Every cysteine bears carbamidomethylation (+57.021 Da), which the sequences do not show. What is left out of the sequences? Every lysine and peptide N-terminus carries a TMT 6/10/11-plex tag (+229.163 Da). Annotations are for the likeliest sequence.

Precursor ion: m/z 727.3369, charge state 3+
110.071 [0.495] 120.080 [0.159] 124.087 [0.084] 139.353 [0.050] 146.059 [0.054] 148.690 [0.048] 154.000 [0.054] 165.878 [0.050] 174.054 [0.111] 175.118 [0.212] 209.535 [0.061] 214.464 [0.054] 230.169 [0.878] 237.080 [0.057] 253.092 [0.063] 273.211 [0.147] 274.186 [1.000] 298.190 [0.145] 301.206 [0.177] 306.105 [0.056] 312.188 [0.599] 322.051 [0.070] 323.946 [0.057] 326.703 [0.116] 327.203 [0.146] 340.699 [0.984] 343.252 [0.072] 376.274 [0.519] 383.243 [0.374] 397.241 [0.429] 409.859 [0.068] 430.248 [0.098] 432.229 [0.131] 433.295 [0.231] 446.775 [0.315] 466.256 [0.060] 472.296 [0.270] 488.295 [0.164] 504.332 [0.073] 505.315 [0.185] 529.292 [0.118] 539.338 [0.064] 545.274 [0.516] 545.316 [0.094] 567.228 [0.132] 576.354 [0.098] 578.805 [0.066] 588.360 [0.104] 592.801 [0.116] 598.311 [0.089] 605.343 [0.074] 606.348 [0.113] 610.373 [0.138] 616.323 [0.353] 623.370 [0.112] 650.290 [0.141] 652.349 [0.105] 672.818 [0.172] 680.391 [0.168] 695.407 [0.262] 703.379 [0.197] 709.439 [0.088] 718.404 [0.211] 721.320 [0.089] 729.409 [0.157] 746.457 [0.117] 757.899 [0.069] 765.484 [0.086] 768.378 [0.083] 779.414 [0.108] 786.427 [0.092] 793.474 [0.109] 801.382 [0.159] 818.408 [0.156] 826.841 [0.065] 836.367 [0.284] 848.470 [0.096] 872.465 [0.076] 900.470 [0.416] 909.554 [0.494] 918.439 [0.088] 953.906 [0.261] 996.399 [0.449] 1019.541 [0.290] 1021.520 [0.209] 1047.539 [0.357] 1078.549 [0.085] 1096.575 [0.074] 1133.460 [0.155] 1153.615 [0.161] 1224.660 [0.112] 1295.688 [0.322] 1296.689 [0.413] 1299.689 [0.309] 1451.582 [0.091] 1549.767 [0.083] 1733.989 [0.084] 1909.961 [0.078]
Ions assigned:
175.118 → y(1)
274.186 → y(2)
650.290 → y(5)
836.367 → y(6)
996.399 → y(7)
1133.460 → y(8)
567.228 → y(8)^2+
1451.582 → y(12)
529.292 → b(3)
616.323 → b(4)
729.409 → b(5)
786.427 → b(6)
900.470 → b(8)
1047.539 → b(9)
592.801 → b(10)^2+
672.818 → b(11)^2+
953.906 → b(15)^2+
397.241 → b(2)-H2O
598.311 → b(4)-H2O
1019.541 → a(9)
110.071 → immonium H
120.080 → immonium F
230.169 → whole tag
Interpretation: NANSLGGGFHCWTCDVR, probability 0.98
Mods: only the fixed ones | Elemental formula: C89[13C]4H139N28[15N]O28S2 | Calculated mass: 2178.9890 Da | Precursor error: -0.1 ppm | Intensity explained: 37% | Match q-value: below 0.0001 | Protein's organism: Felis catus | Measured neutral mass: 2178.989 Da

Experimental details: Organism of origin: Felis catus. Sample conditions: material: kidney cortex. The digestion used trypsin. The instrument was Orbitrap Fusion Lumos.